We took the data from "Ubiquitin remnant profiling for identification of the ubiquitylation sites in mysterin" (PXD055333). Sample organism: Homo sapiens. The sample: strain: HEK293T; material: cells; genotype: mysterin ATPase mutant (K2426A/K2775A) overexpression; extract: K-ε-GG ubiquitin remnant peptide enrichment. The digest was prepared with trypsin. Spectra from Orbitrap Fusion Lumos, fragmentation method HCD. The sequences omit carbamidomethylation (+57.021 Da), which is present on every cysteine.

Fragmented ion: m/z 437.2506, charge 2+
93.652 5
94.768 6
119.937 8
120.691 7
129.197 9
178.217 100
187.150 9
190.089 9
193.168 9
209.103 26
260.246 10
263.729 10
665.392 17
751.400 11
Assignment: AHKYNLK
P(correct): 0.60
Precursor neutral mass: 872.487 Da
Matched peaks:
93.652 5 n/a
94.768 6 n/a
119.937 8 n/a
120.691 7 n/a
129.197 9 n/a
178.217 100 n/a
187.150 9 n/a
190.089 9 n/a
193.168 9 n/a
209.103 26 b2
260.246 10 n/a
263.729 10 n/a
665.392 17 y5
751.400 11 n/a